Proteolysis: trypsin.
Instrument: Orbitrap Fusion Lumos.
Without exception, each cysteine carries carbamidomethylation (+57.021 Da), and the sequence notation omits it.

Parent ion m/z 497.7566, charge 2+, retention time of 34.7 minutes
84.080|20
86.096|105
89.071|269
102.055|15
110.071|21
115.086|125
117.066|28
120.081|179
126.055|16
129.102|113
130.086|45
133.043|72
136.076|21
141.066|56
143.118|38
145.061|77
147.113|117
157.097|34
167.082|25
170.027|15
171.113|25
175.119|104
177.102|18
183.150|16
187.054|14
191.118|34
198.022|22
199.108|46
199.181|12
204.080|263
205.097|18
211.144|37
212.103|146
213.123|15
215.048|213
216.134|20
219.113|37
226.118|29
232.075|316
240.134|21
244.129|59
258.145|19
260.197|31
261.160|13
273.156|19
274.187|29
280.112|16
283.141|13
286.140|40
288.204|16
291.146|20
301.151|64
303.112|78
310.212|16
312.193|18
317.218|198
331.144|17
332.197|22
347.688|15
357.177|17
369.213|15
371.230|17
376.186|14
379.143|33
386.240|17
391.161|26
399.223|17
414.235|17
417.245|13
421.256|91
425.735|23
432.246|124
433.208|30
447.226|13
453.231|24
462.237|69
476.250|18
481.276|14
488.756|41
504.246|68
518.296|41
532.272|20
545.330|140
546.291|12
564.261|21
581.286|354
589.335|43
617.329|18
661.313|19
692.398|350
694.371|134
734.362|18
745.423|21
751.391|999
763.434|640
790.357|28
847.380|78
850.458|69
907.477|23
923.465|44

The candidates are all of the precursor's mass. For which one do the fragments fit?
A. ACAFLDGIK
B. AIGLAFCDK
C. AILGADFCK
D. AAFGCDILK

Option A.

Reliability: 0.99
Ion assignments: 84.080 [imm K-17] | 86.096 [imm L/I] | 120.081 [imm F] | 129.102 [y1-18] | 130.086 [y1-17] | 133.043 [imm C(cam)] | 147.113 [y1] | 204.080 [a2] | 232.075 [b2] | 260.197 [y2] | 286.140 [int(LDG)] | 303.112 [b3] | 317.218 [y3] | 332.197 [int(AFL)] | 376.186 [int(FLD)] | 379.143 [int(CAF)] | 399.223 [int(LDGI)] | 414.235 [y4-18] | 432.246 [y4] | 433.208 [int(FLDG)] | 447.226 [int(AFLD)] | 453.231 [y8-18^2+] | 462.237 [y8^2+] | 545.330 [y5] | 692.398 [y6] | 745.423 [y7-18] | 763.434 [y7] | 923.465 [y8]